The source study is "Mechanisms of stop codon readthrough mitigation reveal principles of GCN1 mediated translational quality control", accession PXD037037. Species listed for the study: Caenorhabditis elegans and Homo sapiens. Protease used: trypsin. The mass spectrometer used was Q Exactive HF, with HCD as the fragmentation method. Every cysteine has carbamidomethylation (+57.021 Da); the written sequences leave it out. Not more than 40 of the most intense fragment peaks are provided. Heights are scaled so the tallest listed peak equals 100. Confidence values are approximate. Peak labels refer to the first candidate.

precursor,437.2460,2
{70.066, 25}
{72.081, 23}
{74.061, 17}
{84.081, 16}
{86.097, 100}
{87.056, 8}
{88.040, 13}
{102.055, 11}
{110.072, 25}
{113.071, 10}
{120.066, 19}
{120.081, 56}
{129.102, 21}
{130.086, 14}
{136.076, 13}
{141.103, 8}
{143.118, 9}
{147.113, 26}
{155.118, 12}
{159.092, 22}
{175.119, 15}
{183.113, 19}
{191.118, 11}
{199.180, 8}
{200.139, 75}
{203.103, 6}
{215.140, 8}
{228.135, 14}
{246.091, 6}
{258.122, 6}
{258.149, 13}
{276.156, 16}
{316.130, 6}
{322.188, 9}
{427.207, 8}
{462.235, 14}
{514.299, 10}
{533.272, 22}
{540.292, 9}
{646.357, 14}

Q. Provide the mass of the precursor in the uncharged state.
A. Evaluating 2 × (m/z − 1.00728) gives 872.477 Da.

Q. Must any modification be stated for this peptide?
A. None to report.

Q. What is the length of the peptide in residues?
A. Residue count: 7.

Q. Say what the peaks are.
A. y1 +K 147.113, y2 +E 276.156, y3 +W 462.235, y4 +A 533.272, y5 +I 646.357, b2 +NL 228.135, y1-H2O 129.102, y1-NH3 130.086, y2-H2O 258.149, a1 87.056, a2 200.139, AW internal 258.122, WE internal 316.130, imm(K-NH3) 84.081, imm(L/I) 86.097, imm(E) 102.055, imm(W) 159.092

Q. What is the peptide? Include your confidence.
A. NLIAWEK
Estimated confidence: near certain, 99%
Not ruled out: none